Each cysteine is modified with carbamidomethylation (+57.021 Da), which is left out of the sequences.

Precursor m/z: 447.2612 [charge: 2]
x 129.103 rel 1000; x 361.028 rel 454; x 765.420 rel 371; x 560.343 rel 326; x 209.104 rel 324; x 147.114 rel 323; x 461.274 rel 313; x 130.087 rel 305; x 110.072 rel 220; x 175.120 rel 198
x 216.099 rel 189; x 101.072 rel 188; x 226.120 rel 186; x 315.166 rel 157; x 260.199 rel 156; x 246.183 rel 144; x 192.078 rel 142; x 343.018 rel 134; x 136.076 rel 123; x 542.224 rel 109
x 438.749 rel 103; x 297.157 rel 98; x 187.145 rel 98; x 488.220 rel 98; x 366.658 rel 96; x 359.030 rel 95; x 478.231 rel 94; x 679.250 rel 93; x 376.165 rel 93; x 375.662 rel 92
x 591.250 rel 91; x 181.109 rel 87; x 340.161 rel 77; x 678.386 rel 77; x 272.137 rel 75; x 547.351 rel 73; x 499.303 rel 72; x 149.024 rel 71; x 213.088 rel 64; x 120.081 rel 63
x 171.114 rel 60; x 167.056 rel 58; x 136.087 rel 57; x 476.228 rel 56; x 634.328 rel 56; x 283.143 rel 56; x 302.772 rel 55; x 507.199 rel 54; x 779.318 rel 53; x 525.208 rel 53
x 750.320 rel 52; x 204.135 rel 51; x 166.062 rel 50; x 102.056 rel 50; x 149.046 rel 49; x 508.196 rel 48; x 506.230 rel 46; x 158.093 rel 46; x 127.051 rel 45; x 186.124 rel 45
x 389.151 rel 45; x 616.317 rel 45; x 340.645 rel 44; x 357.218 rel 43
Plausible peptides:
1. KSMSTVIK - tentative
2. KSMSTVLK - tentative
The sequence fits with Ile and with Leu.
Precursor neutral mass: 892.508 Da
Marked peaks for the leading candidate: [(147.114, "y1"), (260.199, "y2"), (547.351, "y5"), (678.386, "y6"), (765.420, "y7"), (634.328, "b6"), (129.103, "y1-H2O"), (130.087, "y1-NH3"), (616.317, "b6-H2O"), (438.749, "parent-NH3++")]

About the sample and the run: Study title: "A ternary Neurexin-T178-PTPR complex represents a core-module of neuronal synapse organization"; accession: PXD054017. Species in the dataset: Mus musculus and Rattus norvegicus. The proteins had been digested by trypsin. Ions fragmented via HCD.